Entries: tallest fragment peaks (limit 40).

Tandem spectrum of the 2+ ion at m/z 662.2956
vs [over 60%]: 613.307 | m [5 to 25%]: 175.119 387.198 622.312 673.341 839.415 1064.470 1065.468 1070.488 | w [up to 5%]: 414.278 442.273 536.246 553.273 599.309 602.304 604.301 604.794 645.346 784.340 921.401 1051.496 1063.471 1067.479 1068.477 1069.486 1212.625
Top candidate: [+304.2071]-HC[+57.0215]APS[+79.9663]PDR 0.99
Modifications: a TMTpro tag on the N-terminus, carbamidomethylation on C2 and phosphorylation on S5 | Explained intensity: 74% | Bonds covered: 5 of 7 | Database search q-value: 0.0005 | Protein: RNA-binding protein 15 (RBM15, Q96T37) | Observed mass: 1322.577 Da
Ions assigned:
* 175.119 = y1
* 387.198 = y3
* 414.278 = a1
* 442.273 = b1
* 553.273 = y5-H3PO4
* 602.304 = b2
* 613.307 = parent-H3PO4++
* 645.346 = a3
* 673.341 = b3
* 784.340 = y7-H3PO4
* 839.415 = b5-H3PO4
* 1051.496 = b7-H3PO4

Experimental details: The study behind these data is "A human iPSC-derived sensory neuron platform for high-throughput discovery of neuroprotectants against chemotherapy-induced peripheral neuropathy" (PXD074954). The sample is from Homo sapiens. Conditions of this sample: run type: fraction series; extract: Fe-NTA phosphopeptide enrichment; fraction: 19. Proteins were subjected to digestion with trypsin. Spectra were acquired by HCD fragmentation; the instrument was Orbitrap Ascend.